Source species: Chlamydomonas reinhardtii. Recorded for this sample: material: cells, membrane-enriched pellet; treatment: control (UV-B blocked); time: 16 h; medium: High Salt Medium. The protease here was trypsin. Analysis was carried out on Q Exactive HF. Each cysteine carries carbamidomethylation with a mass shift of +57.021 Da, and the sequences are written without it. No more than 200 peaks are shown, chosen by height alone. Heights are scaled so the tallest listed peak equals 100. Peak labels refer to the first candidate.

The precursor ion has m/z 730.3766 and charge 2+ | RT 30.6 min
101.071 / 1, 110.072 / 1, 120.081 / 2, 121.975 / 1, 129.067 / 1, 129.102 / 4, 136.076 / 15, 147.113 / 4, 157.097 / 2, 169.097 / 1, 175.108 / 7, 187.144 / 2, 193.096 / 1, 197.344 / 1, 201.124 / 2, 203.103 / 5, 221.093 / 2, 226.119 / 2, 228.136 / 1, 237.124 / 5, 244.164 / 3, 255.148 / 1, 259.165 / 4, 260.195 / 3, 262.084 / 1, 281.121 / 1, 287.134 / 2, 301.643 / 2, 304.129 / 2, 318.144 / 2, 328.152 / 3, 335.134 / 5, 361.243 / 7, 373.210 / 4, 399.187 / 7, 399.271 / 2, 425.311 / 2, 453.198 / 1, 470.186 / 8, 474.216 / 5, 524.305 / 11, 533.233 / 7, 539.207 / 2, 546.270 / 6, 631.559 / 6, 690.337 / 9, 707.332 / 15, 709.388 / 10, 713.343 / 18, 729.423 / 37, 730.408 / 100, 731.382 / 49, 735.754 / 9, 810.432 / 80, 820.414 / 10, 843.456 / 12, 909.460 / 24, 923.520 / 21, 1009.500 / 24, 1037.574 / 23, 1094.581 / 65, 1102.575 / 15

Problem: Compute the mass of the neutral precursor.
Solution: Subtract 1.00728 from the m/z and multiply the result by 2: 1458.739 Da.

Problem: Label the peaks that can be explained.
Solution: 147.113 is y1, 260.195 is y2, 361.243 is y3, 524.305 is y4, 709.388 is y6, 810.432 is y7, 923.520 is y8, 1037.574 is y9, 1094.581 is y10, 203.103 is b2, 129.102 is y1-18, 175.108 is a2, 193.096 is internal YG-28, 221.093 is internal YG, 228.136 is internal NL, 287.134 is internal TNA, 335.134 is internal YGN, 136.076 is Imm-Y

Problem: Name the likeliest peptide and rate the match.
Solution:
1) TTYGNLTNAYTIK (0.99)

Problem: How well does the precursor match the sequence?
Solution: m/z calculated: 730.3750. Resulting error: +2.2 ppm.

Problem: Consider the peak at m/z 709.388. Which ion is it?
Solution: The annotation at m/z 709.388 is y6, which stands for the last 6 residues (NAYTIK), charge 1+.

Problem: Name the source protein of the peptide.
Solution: Uncharacterized membrane protein ycf78 (ycf78, P36495), residues 1154 to 1166 (not unique: other genes encoding it, 4).